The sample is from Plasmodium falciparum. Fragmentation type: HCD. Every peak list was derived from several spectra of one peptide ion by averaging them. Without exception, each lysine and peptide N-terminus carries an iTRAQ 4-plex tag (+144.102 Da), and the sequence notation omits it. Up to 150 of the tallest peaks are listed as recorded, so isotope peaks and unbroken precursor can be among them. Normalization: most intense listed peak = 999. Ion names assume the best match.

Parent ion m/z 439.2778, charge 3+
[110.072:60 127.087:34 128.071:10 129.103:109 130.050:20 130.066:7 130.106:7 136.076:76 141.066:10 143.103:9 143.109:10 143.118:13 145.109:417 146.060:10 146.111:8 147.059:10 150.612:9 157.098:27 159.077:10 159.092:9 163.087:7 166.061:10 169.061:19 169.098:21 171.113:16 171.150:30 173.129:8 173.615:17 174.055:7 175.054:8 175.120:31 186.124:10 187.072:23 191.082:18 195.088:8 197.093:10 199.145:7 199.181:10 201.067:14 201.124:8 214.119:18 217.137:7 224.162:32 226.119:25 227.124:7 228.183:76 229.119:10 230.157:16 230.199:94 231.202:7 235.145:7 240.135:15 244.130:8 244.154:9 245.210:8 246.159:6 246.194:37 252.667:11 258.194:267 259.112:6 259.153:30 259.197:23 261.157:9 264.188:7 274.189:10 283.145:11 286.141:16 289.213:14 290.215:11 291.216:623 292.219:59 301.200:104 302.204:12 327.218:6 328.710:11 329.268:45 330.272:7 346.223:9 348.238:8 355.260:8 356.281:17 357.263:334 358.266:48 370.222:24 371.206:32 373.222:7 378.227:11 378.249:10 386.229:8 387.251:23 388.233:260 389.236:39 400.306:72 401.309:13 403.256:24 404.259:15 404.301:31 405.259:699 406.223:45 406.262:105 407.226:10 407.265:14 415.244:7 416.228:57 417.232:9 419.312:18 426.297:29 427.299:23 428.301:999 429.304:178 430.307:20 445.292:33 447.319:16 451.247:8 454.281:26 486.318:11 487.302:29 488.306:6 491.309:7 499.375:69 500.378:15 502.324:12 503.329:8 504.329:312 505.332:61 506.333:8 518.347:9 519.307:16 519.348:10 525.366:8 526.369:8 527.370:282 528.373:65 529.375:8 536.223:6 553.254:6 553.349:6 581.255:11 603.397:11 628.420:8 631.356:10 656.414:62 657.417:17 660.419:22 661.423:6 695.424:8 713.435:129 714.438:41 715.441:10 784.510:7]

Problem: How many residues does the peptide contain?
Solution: The peptide is 10 residues long.

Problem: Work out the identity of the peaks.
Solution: internal-GV-CO at 129.10, internal-GV-CO 13C at 130.11, internal-VA-CO at 143.12, cleaved tag at 145.11, cleaved tag 13C at 146.11, internal-GV at 157.10, internal-EG-CO at 159.08, internal-EG-H2O at 169.06, internal-VA at 171.11, internal-VV-CO at 171.15, internal-VN-CO at 186.12, internal-EG at 187.07, internal-VV at 199.15, internal-VE-CO at 201.12, internal-VN at 214.12, internal-VE at 229.12, a1 at 230.20, a1 13C at 231.20, y3-NH3++ at 244.15, y3++ at 252.67, b1 at 258.19, b1 13C at 259.20, y1-NH3 at 274.19, internal-VEG at 286.14, y1 at 291.22, y1 13C at 292.22, a2 at 329.27, a2 13C at 330.27, b2 at 357.26, b2 13C at 358.27, y6-H2O++ at 386.23, y2-H2O at 387.25, y2-NH3 at 388.23, y2-NH3 13C at 389.24, a3 at 400.31, a3 13C at 401.31, y2 at 405.26, y2 13C at 406.26, y2 13C2 at 407.27, b3 at 428.30, b3 13C at 429.30, b3 13C2 at 430.31, y3-H2O at 486.32, y3-NH3 at 487.30, y3-NH3 13C at 488.31, a4 at 499.38, a4 13C at 500.38, y3 at 504.33, y3 13C at 505.33, y3 13C2 at 506.33, b4 at 527.37, b4 13C at 528.37, b4 13C2 at 529.38, y4 at 603.40, a5 at 628.42, b5 at 656.41, b5 13C at 657.42, y5 at 660.42, y5 13C at 661.42, b6-H2O at 695.42, b6 at 713.44, b6 13C at 714.44, b6 13C2 at 715.44

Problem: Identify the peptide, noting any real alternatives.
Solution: LVAVEGVVNK
How sure: 0.99

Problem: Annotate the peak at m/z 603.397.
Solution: m/z 603.397 is y4: the last 4 residues (VVNK), charge 1+.

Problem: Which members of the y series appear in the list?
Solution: y1, y2, y3, y4 and y5.

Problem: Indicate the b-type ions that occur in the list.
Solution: b1, b2, b3, b4, b5 and b6.